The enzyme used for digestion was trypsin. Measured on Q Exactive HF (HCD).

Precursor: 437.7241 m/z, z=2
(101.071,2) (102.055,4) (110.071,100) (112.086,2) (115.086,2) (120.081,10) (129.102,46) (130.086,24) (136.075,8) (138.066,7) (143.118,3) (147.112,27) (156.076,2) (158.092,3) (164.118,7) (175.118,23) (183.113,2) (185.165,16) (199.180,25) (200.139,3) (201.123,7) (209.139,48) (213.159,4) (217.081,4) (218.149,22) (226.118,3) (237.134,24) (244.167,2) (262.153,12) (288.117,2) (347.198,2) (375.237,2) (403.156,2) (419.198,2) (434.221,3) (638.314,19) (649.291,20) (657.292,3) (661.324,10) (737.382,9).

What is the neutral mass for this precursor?
873.434 Da, calculated as (m/z − 1.00728) × 2.

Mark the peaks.
102.055 → immonium E
110.071 → immonium H
120.081 → immonium F
129.102 → y1-H2O+
130.086 → y1-NH3+
147.112 → y1+
200.139 → y2-H2O+
201.123 → y2-NH3+
209.139 → a2+
217.081 → internal-SE
218.149 → y2+
237.134 → b2+
288.117 → internal-SEA
347.198 → y3+
434.221 → y4+
638.314 → y6+
657.292 → b6+
737.382 → y7+

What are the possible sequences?
HVGFSEAK (high, 99%)

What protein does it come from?
S1 motif domain-containing protein (PCOR1329_LOCUS47671, A0ABN9UDR0, Prorocentrum cordatum), residues 1666 to 1673.

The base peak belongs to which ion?
Peak at m/z 110.071, assigned immonium H: the immonium ion of histidine.

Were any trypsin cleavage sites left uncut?
It has none.